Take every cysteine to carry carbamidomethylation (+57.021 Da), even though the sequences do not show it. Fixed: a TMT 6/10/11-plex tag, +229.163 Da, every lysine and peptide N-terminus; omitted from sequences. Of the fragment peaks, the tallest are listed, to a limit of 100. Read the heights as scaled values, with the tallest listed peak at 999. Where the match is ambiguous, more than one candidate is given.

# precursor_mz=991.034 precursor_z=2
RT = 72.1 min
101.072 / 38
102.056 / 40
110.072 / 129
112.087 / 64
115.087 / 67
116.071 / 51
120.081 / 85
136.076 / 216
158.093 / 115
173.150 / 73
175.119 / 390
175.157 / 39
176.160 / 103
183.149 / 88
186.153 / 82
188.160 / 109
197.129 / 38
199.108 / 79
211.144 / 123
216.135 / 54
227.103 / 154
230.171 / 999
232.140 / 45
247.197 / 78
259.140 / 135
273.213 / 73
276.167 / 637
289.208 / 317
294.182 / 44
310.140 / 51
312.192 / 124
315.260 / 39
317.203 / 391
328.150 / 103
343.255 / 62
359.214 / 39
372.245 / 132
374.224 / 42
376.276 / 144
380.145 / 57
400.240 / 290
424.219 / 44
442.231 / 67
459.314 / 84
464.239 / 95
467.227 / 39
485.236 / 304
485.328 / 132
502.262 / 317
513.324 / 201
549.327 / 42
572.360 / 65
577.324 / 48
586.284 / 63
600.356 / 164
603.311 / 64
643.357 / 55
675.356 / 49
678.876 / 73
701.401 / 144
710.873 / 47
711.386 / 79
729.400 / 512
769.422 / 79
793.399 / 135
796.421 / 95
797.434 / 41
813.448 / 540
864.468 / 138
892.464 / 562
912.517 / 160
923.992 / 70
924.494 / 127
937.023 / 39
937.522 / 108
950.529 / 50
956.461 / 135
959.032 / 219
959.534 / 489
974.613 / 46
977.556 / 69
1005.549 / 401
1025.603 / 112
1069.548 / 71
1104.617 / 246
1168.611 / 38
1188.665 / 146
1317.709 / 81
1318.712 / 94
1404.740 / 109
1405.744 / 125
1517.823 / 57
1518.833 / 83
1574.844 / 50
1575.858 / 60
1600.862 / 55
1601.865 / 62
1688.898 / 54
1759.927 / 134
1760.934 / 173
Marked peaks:
m/z 102.056: immonium E
m/z 112.087: immonium R-NH3
m/z 136.076: immonium Y
m/z 158.093: y1-NH3
m/z 175.119: y1
m/z 230.171: tag ion
m/z 259.140: y2-NH3
m/z 276.167: y2
m/z 289.208: a1
m/z 294.182: PLT-H2O internal
m/z 310.140: TPE-H2O internal
m/z 312.192: PLT internal
m/z 317.203: b1
m/z 328.150: TPE internal
m/z 380.145: SEY internal
m/z 400.240: b2-CH4SO
m/z 464.239: b2
m/z 485.236: y4-NH3
m/z 502.262: y4
m/z 513.324: b3-CH4SO
m/z 549.327: a3
m/z 577.324: b3
m/z 586.284: y5-NH3
m/z 600.356: b4-CH4SO
m/z 603.311: y5
m/z 729.400: b5-CH4SO
m/z 793.399: b5
m/z 796.421: y7-NH3
m/z 813.448: y7
m/z 892.464: b6-CH4SO
m/z 912.517: y8
m/z 956.461: b6
m/z 959.032: parent-CH4SO++
m/z 959.534: parent-CH4SO++ isotope
m/z 1005.549: b7-CH4SO
m/z 1025.603: y9
m/z 1069.548: b7
m/z 1104.617: b8-CH4SO
m/z 1168.611: b8
m/z 1188.665: y10
m/z 1317.709: y11
m/z 1318.712: y11 isotope
m/z 1404.740: y12
m/z 1405.744: y12 isotope
m/z 1517.823: y13
m/z 1518.833: y13 isotope
m/z 1600.862: y14-CH4SO
m/z 1601.865: y14-CH4SO isotope
Interpretation: SM[+15.9949]LSEYIVPLTPETR - high, 99%
Mods: oxidation on M2 | Chemical formula: C85[13C]4H146N19[15N]O28S | Theoretical neutral mass: 1980.0441 Da | Protein: Ryanodine receptor 1 (Ryr1, E9PZQ0) | Observed mass: 1980.053 Da | Order not shown by the fragments: P9-L10, P12-E13

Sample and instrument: The sample was prepared from Mus musculus. Experimental condition: material: skeletal muscle. The protease here was trypsin. Data acquired on Q Exactive HF.